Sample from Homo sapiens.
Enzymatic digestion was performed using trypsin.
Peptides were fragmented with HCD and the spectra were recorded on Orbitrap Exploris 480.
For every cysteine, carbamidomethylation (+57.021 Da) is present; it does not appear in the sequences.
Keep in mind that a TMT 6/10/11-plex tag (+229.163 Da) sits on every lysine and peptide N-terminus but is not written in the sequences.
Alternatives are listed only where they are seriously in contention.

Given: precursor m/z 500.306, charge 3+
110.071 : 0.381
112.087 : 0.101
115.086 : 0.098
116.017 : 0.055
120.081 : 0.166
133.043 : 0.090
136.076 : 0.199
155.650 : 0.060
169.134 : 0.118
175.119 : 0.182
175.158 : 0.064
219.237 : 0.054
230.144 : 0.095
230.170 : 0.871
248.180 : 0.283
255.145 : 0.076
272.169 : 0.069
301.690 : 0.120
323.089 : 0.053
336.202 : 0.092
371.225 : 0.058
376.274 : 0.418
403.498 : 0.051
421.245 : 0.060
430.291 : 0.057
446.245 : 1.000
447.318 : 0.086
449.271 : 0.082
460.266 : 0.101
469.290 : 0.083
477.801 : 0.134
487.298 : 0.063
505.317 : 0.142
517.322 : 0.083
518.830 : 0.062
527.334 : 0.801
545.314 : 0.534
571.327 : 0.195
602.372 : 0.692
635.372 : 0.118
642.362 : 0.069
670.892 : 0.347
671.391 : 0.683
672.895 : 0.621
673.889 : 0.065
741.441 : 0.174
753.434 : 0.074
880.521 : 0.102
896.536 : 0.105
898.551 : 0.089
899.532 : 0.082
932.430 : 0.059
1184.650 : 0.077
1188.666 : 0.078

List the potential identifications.
TDVPVRPQ(+0.98)K (very high, 99%)

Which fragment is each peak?
376.274  y1
505.317  y2
602.372  y3
301.690  y3 2+
477.801  y6 2+
527.334  y7 2+
446.245  b2
545.314  b3
642.362  b4
741.441  b5
449.271  b6 2+
371.225  y4-NH3 2+
469.290  y6-NH3 2+
518.830  y7-NH3 2+
880.521  b6-NH3
517.322  a3
112.087  imm(R-NH3)
230.170  whole tag

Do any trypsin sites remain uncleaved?
None present.

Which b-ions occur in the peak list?
b2, b3, b4, b5 and b6.

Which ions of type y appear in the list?
y1, y2, y3, y6 and y7.

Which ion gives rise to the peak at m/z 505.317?
For m/z 505.317, the assignment is y2: the last 2 residues (QK), charge 1+.